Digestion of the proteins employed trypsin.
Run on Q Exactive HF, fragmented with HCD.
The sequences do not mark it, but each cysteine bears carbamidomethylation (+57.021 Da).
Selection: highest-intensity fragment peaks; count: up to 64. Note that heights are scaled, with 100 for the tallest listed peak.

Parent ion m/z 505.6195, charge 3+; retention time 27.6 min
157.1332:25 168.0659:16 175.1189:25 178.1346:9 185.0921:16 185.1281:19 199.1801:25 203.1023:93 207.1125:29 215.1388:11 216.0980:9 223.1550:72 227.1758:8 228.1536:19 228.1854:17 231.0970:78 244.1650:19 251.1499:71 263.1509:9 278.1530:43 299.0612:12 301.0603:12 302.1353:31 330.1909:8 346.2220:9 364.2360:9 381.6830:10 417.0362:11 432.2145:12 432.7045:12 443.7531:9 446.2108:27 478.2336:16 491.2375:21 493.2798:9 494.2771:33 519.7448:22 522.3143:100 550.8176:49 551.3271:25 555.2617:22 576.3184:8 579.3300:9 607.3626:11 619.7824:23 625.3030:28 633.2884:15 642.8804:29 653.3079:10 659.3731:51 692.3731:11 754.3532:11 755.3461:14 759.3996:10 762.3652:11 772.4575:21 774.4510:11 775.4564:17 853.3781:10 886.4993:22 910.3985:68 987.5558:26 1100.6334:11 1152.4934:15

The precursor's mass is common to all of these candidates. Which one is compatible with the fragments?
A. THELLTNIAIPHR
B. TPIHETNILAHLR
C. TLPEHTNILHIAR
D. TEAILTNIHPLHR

(D)
Ion types: b and y; matched: 2 for A, 1 for B, 2 for C and 15 for D.

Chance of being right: 0.99
Annotation: 175.1189 = y1 | 203.1023 = a2 | 231.0970 = b2 | 302.1353 = b3 | 330.1909 = y5 2+ | 443.7531 = y7 2+ | 494.2771 = y8 2+ | 522.3143 = y4 | 550.8176 = y9 2+ | 607.3626 = y10 2+ | 642.8804 = y11 2+ | 659.3731 = y5 | 772.4575 = y6 | 886.4993 = y7 | 987.5558 = y8 | 1100.6334 = y9